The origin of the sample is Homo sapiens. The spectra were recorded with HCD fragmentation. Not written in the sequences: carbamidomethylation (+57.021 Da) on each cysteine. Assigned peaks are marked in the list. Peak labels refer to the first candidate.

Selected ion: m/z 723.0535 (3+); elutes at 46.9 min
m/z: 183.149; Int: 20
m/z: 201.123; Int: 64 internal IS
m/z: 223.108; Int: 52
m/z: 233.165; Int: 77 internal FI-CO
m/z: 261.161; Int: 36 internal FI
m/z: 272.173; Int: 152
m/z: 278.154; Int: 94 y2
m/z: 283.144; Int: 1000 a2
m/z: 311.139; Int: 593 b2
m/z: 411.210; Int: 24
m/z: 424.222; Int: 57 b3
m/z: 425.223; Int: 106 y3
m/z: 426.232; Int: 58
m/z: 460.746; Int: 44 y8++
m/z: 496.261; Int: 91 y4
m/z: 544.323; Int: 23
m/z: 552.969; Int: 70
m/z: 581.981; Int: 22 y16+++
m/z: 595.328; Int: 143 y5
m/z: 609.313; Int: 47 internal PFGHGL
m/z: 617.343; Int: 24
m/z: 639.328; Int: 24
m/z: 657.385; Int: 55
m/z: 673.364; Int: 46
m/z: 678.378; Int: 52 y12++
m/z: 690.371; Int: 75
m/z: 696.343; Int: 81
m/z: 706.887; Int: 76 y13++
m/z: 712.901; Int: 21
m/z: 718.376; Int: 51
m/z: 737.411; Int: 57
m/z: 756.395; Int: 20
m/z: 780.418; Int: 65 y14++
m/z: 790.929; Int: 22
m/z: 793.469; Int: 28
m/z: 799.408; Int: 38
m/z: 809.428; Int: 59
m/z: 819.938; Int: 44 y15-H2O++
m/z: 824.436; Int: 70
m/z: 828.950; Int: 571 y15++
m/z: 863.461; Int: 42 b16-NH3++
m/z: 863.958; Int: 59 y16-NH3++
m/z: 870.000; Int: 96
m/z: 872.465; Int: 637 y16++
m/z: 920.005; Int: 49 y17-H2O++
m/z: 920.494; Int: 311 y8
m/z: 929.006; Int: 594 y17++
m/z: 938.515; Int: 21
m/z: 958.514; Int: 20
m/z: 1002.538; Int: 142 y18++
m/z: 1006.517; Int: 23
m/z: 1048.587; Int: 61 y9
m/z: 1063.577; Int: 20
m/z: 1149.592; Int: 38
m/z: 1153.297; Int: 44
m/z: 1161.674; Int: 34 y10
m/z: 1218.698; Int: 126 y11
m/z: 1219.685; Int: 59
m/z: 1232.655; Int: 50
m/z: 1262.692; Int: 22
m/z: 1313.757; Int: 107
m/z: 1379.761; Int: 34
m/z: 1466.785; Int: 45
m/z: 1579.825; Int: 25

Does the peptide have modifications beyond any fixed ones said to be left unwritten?
Nope.

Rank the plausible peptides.
YFISPFGHGLKPLDVAFMK
Probability correct: 0.99
Other possibilities: -